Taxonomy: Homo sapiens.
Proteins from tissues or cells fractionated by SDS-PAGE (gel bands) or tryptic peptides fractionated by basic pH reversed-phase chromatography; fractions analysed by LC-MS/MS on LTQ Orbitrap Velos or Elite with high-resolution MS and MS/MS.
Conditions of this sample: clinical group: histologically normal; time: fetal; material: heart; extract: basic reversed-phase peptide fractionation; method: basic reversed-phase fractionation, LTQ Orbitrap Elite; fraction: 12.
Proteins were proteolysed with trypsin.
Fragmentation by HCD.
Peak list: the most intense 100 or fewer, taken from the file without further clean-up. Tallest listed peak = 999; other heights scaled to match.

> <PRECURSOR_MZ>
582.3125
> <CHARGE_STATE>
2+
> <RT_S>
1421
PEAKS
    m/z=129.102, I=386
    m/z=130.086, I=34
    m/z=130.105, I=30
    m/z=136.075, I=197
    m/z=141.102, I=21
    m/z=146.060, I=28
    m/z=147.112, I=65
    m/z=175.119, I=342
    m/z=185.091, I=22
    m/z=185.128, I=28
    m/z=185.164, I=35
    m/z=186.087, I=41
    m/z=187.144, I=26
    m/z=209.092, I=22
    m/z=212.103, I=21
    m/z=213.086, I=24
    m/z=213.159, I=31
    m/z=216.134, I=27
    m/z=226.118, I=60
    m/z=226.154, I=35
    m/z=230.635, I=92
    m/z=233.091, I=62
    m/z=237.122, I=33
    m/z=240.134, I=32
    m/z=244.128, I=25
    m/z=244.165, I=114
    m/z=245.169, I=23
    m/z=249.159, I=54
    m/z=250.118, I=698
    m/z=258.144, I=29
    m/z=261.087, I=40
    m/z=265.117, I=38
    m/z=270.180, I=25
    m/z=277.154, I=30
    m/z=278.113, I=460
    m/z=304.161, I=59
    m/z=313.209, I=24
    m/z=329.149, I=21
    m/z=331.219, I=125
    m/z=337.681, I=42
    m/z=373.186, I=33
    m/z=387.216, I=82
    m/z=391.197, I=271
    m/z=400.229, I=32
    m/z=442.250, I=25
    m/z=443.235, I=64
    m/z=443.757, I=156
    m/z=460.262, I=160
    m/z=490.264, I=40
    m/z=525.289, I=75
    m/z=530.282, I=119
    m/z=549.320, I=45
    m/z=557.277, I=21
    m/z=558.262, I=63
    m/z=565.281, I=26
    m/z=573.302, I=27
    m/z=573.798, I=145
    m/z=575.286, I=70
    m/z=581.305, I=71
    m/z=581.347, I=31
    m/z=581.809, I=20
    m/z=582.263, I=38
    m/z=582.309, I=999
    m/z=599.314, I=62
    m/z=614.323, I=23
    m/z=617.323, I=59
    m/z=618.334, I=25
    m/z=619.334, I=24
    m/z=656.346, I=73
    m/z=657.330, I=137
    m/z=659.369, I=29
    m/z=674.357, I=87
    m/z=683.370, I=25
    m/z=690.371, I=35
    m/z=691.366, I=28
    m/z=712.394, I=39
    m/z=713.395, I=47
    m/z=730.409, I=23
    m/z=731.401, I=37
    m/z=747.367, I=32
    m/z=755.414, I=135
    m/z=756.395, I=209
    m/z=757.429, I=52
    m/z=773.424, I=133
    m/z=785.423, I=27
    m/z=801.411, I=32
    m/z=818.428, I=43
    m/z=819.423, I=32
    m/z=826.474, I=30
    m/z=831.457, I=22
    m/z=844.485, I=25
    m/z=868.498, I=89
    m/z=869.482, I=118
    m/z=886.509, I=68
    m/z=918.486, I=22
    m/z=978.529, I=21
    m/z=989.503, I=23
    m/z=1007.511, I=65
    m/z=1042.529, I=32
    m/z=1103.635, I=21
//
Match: NYIVVDERR, probability 0.99
Formula: C50H82N16O16; Monoisotopic mass: 1162.6095 Da; Precursor mass error: +0.8 ppm; Matched intensity: 66%; Bonds covered: 8 of 8; Taxon: Homo sapiens
Fragment assignments:
582.309 → p++
250.118 → a2
278.113 → b2
175.119 → y1
391.197 → b3
756.395 → y6-NH3
136.075 → Y immonium
460.262 → y3
443.757 → y7++
573.798 → p-NH3++
657.330 → y5-NH3
755.414 → y6-H2O
773.424 → y6
331.219 → y2
869.482 → y7-NH3
868.498 → y7-H2O
674.357 → y5
387.216 → y6++
525.289 → y8++
656.346 → y5-H2O
575.286 → y4
886.509 → y7
443.235 → y3-NH3
558.262 → y4-NH3
249.159 → internal YI-CO
337.681 → y5++
261.087 → b2-NH3
490.264 → b4
185.164 → internal IV-CO
373.186 → b3-H2O
213.159 → internal IV
277.154 → internal YI
573.302 → p-H2O++
442.250 → y3-H2O
313.209 → y2-H2O
989.503 → b8
557.277 → y4-H2O